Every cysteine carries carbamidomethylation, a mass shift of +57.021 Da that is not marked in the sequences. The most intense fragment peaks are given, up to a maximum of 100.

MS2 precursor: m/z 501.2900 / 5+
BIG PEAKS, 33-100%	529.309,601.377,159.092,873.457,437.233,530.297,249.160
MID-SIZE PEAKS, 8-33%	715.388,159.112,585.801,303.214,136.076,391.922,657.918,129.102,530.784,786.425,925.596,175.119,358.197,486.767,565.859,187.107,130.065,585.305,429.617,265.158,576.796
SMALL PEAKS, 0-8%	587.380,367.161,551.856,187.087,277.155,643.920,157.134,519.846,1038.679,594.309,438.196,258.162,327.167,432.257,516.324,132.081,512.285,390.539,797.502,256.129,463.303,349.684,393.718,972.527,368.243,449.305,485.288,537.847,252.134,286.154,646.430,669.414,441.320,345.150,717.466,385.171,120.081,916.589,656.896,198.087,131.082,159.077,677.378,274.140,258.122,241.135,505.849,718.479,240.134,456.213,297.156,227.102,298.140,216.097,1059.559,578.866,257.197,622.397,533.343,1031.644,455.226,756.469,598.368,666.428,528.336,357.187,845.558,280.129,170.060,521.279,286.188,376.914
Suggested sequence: YIKKLAKWVAIQ[Deamidated]SVSAWPEKR, 70%; alternatively YIKKLAKWVAIQSVSAWPEKR picked at isotope +1, 30%
Either deamidation, or the instrument picked a heavier isotope.
Source protein: Cytosolic non-specific dipeptidase (CNDP2, Q96KP4)
Peak assignments (top candidate):
529.309 y4
601.377 b10++
159.092 Imm-W
873.457 y7
437.233 y7++
249.160 a2
715.388 y5
159.112 internal SV-CO
585.801 y10-H2O++
303.214 y2
136.076 Imm-Y
657.918 b11++
786.425 y6
175.119 y1
358.197 y5++
486.767 y8++
565.859 b9++
187.107 internal SV
265.158 y4++
277.155 b2
258.162 internal WV-CO
432.257 y3
516.324 b8++
512.285 y4-NH3
256.129 internal SVS-H2O
349.684 y5-NH3++
393.718 y6++
972.527 y8
485.288 internal AKWV
286.154 internal WV
646.430 b5
441.320 internal KKLA
717.466 b6
131.082 internal SA-CO
159.077 internal SA
274.140 internal SVS
258.122 internal AW
227.102 internal PE
1059.559 y9
257.197 internal KK
533.343 b4
1031.644 b8
845.558 b7
521.279 y9-H2O++
286.188 y2-NH3

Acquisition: The analysed material came from Homo sapiens. The enzyme used for digestion was trypsin. Frag. method: HCD.